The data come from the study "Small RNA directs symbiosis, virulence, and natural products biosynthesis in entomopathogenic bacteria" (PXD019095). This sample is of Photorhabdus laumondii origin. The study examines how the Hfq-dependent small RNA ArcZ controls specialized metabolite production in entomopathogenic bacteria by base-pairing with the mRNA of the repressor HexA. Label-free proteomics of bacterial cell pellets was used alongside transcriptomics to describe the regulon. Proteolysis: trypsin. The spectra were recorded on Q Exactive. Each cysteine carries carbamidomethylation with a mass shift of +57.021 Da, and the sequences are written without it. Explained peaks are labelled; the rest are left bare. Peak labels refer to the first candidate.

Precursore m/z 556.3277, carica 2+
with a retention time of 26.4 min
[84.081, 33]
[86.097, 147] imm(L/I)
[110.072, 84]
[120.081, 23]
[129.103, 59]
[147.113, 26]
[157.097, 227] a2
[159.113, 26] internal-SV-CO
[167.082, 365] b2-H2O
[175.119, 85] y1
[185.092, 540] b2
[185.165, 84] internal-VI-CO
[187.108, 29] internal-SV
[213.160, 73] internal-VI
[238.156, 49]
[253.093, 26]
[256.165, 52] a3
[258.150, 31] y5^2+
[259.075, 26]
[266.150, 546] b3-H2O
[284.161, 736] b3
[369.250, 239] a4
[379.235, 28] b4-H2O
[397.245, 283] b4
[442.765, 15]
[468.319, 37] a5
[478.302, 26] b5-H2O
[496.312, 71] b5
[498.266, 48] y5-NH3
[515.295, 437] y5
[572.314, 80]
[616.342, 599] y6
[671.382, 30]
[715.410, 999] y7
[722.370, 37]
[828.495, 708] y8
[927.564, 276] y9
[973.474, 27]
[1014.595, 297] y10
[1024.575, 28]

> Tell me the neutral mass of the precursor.
The m/z less the proton mass (1.00728), all multiplied by 2, is 1110.641 Da.

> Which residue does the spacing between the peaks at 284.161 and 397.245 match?
With a residue mass of 113.084, leucine or isoleucine (L/I) matches the gap of 113.084.

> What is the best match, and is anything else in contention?
#1 PSVIVTPAATR | very strong

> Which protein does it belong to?
Type II toxin-antitoxin system RelE/ParE family toxin (GPY51_06535, A0A6L9JH76), residues 2 to 12.